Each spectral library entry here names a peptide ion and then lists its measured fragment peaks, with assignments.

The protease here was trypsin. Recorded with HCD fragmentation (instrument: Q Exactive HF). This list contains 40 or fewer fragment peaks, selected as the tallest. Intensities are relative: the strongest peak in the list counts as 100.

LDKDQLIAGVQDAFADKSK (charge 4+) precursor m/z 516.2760
145.061: 23;
147.113: 30 y1;
157.133: 52 internal IA-CO;
159.091: 89;
162.087: 25;
175.119: 32;
185.128: 30 internal IA;
202.107: 79;
228.134: 31 internal VQ;
234.144: 32 y2;
242.150: 28 internal QL;
244.092: 42 internal DQ;
244.128: 24 internal DK;
246.156: 31;
260.113: 34;
303.176: 28;
334.683: 26;
343.197: 36;
362.239: 33 y3;
387.188: 87;
416.190: 29;
477.267: 25 y4;
490.191: 73;
496.244: 32 y9-H2O^2;
496.739: 53 y9-NH3^2;
505.250: 22 y9^2;
548.304: 56 y5;
560.278: 61;
583.292: 26 y11^2;
600.298: 61 b5;
618.814: 45 y12^2;
678.395: 54;
695.372: 75 y6;
713.381: 100 b6;
748.300: 27;
766.408: 51 y7;
848.498: 80;
881.436: 89 y8;
992.468: 38 y9-NH3;
1009.493: 37 y9
Assignment confidence: confident